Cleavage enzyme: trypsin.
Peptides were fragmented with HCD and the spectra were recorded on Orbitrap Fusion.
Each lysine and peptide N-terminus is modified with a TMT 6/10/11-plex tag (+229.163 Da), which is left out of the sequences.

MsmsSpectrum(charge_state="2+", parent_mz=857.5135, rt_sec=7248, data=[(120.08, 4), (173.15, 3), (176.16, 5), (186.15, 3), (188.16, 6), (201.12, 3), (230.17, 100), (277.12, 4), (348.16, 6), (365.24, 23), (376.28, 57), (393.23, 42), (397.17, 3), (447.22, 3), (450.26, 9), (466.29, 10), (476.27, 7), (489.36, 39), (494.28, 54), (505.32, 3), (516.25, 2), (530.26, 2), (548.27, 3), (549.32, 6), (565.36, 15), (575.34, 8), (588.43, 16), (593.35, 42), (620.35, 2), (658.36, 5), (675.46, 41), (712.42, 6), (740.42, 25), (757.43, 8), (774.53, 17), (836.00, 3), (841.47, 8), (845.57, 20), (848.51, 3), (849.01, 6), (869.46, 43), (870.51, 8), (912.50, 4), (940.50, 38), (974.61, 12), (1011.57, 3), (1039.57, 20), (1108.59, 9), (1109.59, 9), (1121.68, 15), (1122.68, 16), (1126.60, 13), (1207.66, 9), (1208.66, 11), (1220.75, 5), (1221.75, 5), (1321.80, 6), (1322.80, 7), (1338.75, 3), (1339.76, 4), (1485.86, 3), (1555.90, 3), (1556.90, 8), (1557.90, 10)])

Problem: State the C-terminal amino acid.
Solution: K = lysine.

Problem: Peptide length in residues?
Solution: Residue count: 11.

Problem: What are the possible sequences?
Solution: YTVFEAVSVLK - high

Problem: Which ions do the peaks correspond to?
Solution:
120.08 → imm. F
201.12 → int TV
230.17 → whole tag
277.12 → int FE
348.16 → int FEA
365.24 → a1
376.28 → y1
393.23 → b1
447.22 → int VFEA
466.29 → a2
476.27 → b2-H2O
489.36 → y2
494.28 → b2
565.36 → a3
575.34 → b3-H2O
588.43 → y3
593.35 → b3
675.46 → y4
712.42 → a4
740.42 → b4
774.53 → y5
841.47 → a5
845.57 → y6
848.51 → prec-H2O^2
869.46 → b5
912.50 → a6
940.50 → b6
974.61 → y7
1011.57 → a7
1039.57 → b7
1108.59 → b8-H2O
1109.59 → b8-H2O isotope
1121.68 → y8
1122.68 → y8 isotope
1126.60 → b8
1207.66 → b9-H2O
1208.66 → b9-H2O isotope
1220.75 → y9
1221.75 → y9 isotope
1321.80 → y10
1322.80 → y10 isotope
1338.75 → b10
1339.76 → b10 isotope
Probable second peptide in the scan: GIEEVIPSETVQMFYDEK (3+, m/z 858.11): y2 505.32, y3 620.35, b4 658.36, b5 757.43, b6 870.51